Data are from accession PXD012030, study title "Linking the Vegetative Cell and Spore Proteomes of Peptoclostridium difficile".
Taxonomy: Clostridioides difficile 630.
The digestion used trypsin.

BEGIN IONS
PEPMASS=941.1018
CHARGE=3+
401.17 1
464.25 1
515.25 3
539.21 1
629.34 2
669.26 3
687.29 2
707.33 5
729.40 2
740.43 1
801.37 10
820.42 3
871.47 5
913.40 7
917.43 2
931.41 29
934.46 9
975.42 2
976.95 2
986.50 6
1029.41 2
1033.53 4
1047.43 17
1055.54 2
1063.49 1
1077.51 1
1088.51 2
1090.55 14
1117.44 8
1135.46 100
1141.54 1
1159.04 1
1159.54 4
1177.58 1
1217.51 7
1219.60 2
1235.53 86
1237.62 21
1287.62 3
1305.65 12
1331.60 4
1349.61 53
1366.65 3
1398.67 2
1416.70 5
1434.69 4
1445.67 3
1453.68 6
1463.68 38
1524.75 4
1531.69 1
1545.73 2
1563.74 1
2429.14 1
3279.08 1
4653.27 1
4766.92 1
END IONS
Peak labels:
740.43  y6
871.47  y7
986.50  y8
1305.65  y11
1434.69  y12
1563.74  y13
976.95  y17^2
2429.14  y21
1545.73  y13-H2O
Shortlist:
* NYDIYTVSTSNEEATFDMTEHLIK	90%
Molecular formula: C123H185N29O45S
Intensity explained: 7%
Cleavages seen: 8 of 23
Organism: Clostridioides difficile
Observed mass: 2820.284 Da